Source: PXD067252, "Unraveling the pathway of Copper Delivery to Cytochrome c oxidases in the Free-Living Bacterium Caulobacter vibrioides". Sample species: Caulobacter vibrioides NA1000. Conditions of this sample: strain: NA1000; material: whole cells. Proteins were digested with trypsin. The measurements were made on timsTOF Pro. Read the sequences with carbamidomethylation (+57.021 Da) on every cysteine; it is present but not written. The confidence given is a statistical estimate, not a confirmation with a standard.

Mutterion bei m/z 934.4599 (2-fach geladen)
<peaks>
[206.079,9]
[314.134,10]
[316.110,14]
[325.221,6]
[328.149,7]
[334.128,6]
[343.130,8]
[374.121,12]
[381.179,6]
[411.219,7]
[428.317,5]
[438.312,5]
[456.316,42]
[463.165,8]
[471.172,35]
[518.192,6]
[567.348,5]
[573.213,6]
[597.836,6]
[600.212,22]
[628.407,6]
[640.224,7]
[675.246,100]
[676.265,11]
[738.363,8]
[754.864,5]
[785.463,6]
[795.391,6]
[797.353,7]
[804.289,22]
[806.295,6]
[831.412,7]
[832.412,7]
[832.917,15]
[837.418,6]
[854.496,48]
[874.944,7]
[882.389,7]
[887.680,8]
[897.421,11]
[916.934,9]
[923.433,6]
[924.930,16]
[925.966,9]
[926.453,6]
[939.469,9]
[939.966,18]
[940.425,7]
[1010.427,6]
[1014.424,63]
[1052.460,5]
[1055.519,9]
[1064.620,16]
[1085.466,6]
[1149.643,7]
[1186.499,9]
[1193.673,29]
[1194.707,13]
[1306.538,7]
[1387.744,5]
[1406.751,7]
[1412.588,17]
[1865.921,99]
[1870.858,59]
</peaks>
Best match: KILTPETAPLEPDEEEG
Confidence in the match: 99%
Elemental formula: C81H130N18O32
Monoisotopic mass: 1866.9099 Da
Matched intensity: 49%
Bond coverage: 9 of 16
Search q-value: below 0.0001
Source protein: DNA polymerase III subunit gamma/tau (dnaX, A0A0H3C6E2)
Residues: 592-608
Residues the ladder does not order: K1-T4, P5-E6, P9-L10, P12-D13, E16-G17
Explained peaks: 675.25 y6 | 1014.42 y9 | 854.50 b8 | 456.32 b4 | 471.17 internal EPDE | 1193.67 b11 | 600.21 internal PDEEE | 804.29 y7 | 1412.59 y13 | 1064.62 b10 | 316.11 y3-H2O | 1186.50 y11 | 463.17 y4 | 832.41 b15++ | 328.15 internal TPE | 411.22 internal APLE | 1085.47 y10 | 334.13 y3 | 1387.74 b13-H2O | 438.31 b4-H2O